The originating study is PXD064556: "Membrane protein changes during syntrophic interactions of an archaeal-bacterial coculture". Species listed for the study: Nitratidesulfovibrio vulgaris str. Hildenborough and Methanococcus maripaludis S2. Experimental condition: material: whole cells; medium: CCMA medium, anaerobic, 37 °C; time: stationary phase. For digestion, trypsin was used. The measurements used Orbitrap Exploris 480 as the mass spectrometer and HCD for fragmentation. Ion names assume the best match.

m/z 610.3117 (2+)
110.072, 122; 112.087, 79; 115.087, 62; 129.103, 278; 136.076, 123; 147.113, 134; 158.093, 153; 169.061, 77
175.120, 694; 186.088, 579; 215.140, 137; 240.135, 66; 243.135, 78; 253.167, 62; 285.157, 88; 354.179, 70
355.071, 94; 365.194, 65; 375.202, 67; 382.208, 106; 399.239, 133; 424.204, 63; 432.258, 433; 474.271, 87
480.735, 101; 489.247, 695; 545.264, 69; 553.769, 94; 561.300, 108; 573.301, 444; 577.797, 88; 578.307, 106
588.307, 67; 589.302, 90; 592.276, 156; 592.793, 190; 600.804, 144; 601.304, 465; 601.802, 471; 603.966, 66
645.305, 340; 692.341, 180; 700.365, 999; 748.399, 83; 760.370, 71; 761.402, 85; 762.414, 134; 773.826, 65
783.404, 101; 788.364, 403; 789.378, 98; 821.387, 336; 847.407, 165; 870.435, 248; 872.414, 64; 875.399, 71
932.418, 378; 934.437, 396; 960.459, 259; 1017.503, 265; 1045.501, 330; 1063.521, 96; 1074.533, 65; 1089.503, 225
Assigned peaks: 175.120 [y1 +R]; 432.258 [y4 +SGI]; 561.300 [y5 +E]; 692.341 [y6 +M]; 821.387 [y7 +E]; 489.247 [y8^2 +R]; 553.769 [y9^2 +E]; 243.135 [b2 +IE]; 399.239 [b3 +R]; 788.364 [b6 +EME]; 875.399 [b7 +S]; 932.418 [b8 +G]; 1045.501 [b9 +I]; 158.093 [y1-NH3]; 960.459 [y8-NH3]; 480.735 [y8-NH3^2]; 1089.503 [y9-NH3]; 382.208 [b3-NH3]; 215.140 [a2]; 760.370 [a6]; 847.407 [a7]; 1017.503 [a9]; 601.304 [precursor-H2O^2]; 601.802 [precursor-NH3^2]; 112.087 [immonium R-NH3]
ID: IEREMESGIR (99%)
Modifications: none
Molecular formula: C49H86N16O18S
Calculated mass: 1218.6027 Da
Error: +5.1 ppm
Intensity explained: 51%
Bond coverage: 9 of 9
Source protein: Glycosyl transferase, group 1 family protein (DVU_2635, Q728G8)
Taxon: Nitratidesulfovibrio vulgaris